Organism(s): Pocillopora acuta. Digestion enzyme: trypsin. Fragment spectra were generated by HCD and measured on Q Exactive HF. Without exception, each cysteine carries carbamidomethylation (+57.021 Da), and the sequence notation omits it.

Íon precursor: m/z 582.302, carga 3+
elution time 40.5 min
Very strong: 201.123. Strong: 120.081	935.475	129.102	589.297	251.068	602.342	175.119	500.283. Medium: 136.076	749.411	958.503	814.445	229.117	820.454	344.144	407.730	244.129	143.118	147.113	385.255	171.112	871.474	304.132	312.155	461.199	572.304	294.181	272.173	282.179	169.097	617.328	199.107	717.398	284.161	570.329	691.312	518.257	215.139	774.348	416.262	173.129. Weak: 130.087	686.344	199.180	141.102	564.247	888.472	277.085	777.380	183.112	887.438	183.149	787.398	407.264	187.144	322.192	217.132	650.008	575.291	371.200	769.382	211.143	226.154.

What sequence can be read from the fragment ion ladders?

With a charge of 3+, the precursor at m/z 582.302 amounts to 1743.884 Da as a neutral molecule.

y ladder as read from the C-terminus, with water plus a proton (19.018) as the base:
y1 147.113: +128.095 = K
y2 294.181: +147.068 = F
y3 407.264: +113.083 = L/I
y4 570.329: +163.065 = Y
y5 717.398: +147.069 = F
y6 814.445: +97.047 = P
y7 871.474: +57.029 = G
y8 958.503: +87.029 = S
Gap from the last y ion to MH+: 786.39 = a stretch of undetermined residues

The b-ion series, read from the N-terminus, with a start of 1.007 (one proton):
b2 226.154: +225.147 = a gap consistent with K + P
b(n) 589.297: +363.143 = a stretch of undetermined residues
b(n) 686.344: +97.047 = P
b(n) 787.398: +101.054 = T

From these steps alone: <gap 225.147><gap 363.143>PTSGPFYLFK. L = Leu or Ile.

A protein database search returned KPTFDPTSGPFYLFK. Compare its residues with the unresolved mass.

225.147 = KP (calculated 225.148)
363.143 = TFD (calculated 363.143)
Its calculated mass is 1743.887 Da, and the precursor gives 1743.884.

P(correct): 99%
Fragment assignments: 120.081 imm. F, 129.102 y1-H2O, 130.087 y1-NH3, 136.076 imm. Y, 147.113 y1, 226.154 b2, 294.181 y2, 407.264 y3, 407.730 y6(2+), 570.329 y4, 589.297 b5, 686.344 b6, 717.398 y5, 769.382 b7-H2O, 787.398 b7, 814.445 y6, 871.474 y7, 958.503 y8